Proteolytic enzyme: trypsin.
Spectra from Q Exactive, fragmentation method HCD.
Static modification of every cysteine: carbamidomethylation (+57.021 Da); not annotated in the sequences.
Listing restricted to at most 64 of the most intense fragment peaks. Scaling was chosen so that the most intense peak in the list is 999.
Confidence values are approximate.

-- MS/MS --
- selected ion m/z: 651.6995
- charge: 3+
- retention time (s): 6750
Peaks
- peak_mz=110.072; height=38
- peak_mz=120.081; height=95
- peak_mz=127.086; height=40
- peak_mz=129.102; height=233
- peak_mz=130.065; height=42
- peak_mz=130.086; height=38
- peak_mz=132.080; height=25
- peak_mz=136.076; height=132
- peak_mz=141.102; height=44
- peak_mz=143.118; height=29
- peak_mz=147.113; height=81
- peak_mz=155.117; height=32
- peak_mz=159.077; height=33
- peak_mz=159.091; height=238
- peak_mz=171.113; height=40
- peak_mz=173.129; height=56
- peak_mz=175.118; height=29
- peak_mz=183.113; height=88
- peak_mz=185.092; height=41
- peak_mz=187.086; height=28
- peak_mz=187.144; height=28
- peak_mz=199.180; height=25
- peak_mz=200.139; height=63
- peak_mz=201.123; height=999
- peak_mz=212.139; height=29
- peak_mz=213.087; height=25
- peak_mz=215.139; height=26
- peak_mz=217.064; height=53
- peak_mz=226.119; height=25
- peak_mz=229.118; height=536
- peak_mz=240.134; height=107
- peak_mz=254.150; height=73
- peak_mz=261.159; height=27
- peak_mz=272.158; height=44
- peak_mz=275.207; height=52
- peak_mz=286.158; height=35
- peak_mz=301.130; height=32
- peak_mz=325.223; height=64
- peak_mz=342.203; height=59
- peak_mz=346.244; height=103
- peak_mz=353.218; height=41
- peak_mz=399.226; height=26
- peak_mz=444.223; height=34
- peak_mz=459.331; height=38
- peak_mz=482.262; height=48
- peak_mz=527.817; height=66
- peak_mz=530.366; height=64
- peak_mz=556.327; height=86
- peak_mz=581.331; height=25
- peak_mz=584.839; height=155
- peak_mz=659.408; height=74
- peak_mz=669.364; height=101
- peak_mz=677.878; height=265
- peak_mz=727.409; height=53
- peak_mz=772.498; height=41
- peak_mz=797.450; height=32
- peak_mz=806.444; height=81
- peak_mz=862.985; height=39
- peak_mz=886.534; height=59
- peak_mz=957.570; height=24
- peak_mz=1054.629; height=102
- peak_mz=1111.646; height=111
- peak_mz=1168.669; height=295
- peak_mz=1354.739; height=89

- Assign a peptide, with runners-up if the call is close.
  1) DLLGTVWGGPANLEAIAKK, 0.99

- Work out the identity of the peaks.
  147.113 [y1]; 275.207 [y2]; 346.244 [y3]; 459.331 [y4]; 530.366 [y5]; 659.408 [y6]; 772.498 [y7]; 886.534 [y8]; 957.570 [y9]; 1054.629 [y10]; 527.817 [y10^2+]; 1111.646 [y11]; 556.327 [y11^2+]; 1168.669 [y12]; 584.839 [y12^2+]; 1354.739 [y13]; 677.878 [y13^2+]; 727.409 [y14^2+]; 806.444 [y16^2+]; 862.985 [y17^2+]; 229.118 [b2]; 342.203 [b3]; 399.226 [b4]; 129.102 [y1-H2O]; 130.086 [y1-NH3]; 669.364 [y13-NH3^2+]; 482.262 [b5-H2O]; 581.331 [b6-H2O]; 201.123 [a2]; 143.118 [int(LG-CO)]; 159.077 [int(GT)]; 171.113 [int(LG)]; 200.139 [int(AK)]; 226.119 [int(GPA)]; 254.150 [int(LGT-H2O)]; 272.158 [int(LGT)]; 301.130 [int(WGG)]; 444.223 [int(GTVW)]; 159.091 [immonium W]

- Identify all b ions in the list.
  b2, b3 and b4.

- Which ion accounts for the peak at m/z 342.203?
  The peak at m/z 342.203 is the ion b3, which here means the first 3 residues (DLL), charge 1+.